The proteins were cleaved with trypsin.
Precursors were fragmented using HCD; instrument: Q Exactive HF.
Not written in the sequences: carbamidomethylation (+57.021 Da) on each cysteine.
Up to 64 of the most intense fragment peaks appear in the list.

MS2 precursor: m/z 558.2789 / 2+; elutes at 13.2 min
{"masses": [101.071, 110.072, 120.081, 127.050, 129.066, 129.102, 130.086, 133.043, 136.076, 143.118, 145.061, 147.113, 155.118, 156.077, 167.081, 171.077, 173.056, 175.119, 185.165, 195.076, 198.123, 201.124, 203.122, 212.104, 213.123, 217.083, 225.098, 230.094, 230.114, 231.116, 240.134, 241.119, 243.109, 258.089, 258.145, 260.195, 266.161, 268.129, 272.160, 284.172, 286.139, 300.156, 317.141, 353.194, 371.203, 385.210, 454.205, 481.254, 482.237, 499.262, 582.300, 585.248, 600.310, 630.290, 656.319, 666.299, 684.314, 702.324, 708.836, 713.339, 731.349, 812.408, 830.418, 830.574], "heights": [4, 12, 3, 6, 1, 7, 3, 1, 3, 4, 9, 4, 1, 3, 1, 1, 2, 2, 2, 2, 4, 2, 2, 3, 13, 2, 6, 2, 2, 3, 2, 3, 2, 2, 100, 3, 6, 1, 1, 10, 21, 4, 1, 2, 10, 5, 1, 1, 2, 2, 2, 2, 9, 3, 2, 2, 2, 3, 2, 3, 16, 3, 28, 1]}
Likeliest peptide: GDIVMTQSHK
Confidence in the match: 0.99
PTMs: none
Calculated monoisotopic mass: 1114.5441 Da
Share of listed intensity explained: 76%
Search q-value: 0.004
Observed mass: 1114.543 Da
Cleavage: one end was not made by the enzyme
Peak identities:
Imm-Q	101.07
Imm-H	110.07
y_1-H2O+	129.10
y_1-NH3+	130.09
a_2+	145.06
y_1+	147.11
b_2+	173.06
internal VM-CO	203.12
internal TQ-H2O	212.10
internal SH	225.10
internal TQ	230.11
internal VM	231.12
a_3+	258.15
y_2-H2O+	266.16
b_3-H2O+	268.13
y_2+	284.17
b_3+	286.14
y_3-H2O+	353.19
y_3+	371.20
b_4+	385.21
internal TQSH	454.21
y_4-H2O+	481.25
y_4-NH3+	482.24
y_4+	499.26
y_5-H2O+	582.30
y_5+	600.31
y_6-H2O+	713.34
y_6+	731.35
y_7-H2O+	812.41
y_7+	830.42